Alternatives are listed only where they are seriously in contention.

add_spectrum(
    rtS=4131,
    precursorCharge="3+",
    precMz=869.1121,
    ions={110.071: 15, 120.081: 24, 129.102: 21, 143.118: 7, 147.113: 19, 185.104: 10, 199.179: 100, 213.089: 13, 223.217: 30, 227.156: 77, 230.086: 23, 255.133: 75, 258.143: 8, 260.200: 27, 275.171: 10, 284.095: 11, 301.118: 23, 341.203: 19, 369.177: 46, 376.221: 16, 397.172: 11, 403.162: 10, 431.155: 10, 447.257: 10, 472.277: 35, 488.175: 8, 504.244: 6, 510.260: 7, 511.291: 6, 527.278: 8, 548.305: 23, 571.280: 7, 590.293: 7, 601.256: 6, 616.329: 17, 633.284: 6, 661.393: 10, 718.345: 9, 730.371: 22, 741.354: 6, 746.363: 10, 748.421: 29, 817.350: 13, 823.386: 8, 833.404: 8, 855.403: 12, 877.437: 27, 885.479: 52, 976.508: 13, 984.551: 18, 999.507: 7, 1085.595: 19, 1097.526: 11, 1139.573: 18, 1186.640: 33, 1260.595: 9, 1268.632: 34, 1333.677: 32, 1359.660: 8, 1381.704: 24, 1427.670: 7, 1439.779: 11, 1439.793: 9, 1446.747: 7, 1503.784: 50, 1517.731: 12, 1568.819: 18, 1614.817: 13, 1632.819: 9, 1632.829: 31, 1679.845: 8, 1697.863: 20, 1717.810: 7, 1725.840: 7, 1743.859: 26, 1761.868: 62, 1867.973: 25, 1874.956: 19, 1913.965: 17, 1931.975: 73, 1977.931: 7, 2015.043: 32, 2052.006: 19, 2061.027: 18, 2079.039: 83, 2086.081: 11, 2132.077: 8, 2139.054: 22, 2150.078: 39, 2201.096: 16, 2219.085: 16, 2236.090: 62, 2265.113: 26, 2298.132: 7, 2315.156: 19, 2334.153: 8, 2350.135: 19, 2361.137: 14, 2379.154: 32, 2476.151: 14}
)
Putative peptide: IIN(+0.98)NAFGIEEGLM(+15.99)TTVHSITATQK
Posterior probability: 75%
Other contenders: IINN(+0.98)AFGIEEGLM(+15.99)TTVHSITATQK (20%)
The site of the modification is ambiguous.
Neutral mass: 2604.314 Da
Fragment matches for the first candidate:
- 110.071: immonium H
- 120.081: immonium F
- 129.102: y1-H2O
- 147.113: y1
- 199.179: a2
- 258.143: y2-NH3
- 275.171: y2
- 376.221: y3
- 447.257: y4
- 510.260: b5-NH3
- 527.278: b5
- 548.305: y5
- 661.393: y6
- 748.421: y7
- 885.479: y8
- 984.551: y9
- 1085.595: y10
- 1186.640: y11
- 1333.677: y12
- 1439.779: y14-CH4SO
- 1446.747: y13
- 1503.784: y14
- 1568.819: y15-CH4SO
- 1614.817: y15-H2O
- 1632.829: y15
- 1697.863: y16-CH4SO
- 1743.859: y16-H2O
- 1761.868: y16
- 1867.973: y18-CH4SO
- 1874.956: y17
- 1913.965: y18-H2O
- 1931.975: y18
- 2015.043: y19-CH4SO
- 2061.027: y19-H2O
- 2079.039: y19
- 2086.081: y20-CH4SO
- 2132.077: y20-H2O
- 2150.078: y20
- 2315.156: y22-CH4SO
- 2361.137: y22-H2O
- 2379.154: y22

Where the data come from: Enzyme used for proteolysis: trypsin.